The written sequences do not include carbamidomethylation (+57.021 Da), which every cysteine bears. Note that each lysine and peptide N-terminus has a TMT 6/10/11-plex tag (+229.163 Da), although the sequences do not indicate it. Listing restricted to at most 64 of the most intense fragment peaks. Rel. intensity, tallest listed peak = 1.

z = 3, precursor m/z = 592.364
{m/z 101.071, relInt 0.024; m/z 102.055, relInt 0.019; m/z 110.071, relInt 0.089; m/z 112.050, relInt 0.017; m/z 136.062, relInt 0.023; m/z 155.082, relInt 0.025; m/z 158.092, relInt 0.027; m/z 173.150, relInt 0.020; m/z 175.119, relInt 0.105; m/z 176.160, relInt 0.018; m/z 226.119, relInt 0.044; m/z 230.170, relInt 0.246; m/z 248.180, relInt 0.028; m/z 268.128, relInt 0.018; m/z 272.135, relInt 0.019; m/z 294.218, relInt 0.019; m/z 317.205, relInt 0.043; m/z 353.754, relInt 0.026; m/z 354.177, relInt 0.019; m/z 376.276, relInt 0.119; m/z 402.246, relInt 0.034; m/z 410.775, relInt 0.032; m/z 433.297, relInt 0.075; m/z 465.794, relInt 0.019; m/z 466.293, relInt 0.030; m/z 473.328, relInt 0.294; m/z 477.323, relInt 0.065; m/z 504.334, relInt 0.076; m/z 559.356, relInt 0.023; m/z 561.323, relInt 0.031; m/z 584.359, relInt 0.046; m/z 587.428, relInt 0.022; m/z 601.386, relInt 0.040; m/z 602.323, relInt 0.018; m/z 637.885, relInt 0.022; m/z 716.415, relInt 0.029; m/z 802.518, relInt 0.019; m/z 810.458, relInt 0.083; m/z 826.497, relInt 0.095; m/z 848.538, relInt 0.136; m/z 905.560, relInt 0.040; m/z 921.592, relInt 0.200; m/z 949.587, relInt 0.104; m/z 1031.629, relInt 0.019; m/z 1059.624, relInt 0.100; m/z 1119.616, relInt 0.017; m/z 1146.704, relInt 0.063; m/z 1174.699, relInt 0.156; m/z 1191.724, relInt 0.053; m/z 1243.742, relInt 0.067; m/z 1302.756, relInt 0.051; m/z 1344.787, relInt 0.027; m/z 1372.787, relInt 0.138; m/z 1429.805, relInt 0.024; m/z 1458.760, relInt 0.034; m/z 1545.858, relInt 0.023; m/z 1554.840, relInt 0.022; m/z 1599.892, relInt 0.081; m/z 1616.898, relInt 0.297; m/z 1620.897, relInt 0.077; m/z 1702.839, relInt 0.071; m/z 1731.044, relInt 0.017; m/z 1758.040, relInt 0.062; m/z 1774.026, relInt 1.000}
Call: KFNTPQQPK
ID confidence: 99%
Alternative assignments: none
Elemental formula: C73[13C]12H138N17[15N]3O20
Share of listed intensity explained: 34%
Source protein: Obg-like ATPase 1 (OLA1, Q9NTK5)
Residues: 386-394
Precursor neutral mass: 1774.070 Da
Peptide ends: one end was not made by the enzyme
Matched peaks: y1 +K (376.276), y2 +P (473.328), y3 +Q (601.386), y5 +PQ (826.497), b1 +K (587.428), b1++ (294.218), b3 +FN (848.538), b4 +T (949.587), b6 +PQ (1174.699), b7 +Q (1302.756), y3-NH3 (584.359), b4-H2O++ (466.293), a4 (921.592), a6 (1146.704), PQQ internal (354.177), imm. Q (101.071), tag ion (230.170)

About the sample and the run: Sample: Homo sapiens. Sample conditions: material: esophageal biopsy; multiplexed: Barrett's esophagus, paired adjacent normal and non-Barrett's control biopsies. Digestion was done with trypsin. For these measurements the instrument was Q Exactive HF-X. Where isotope peaks gave a fragment's charge, it was converted to its singly charged m/z.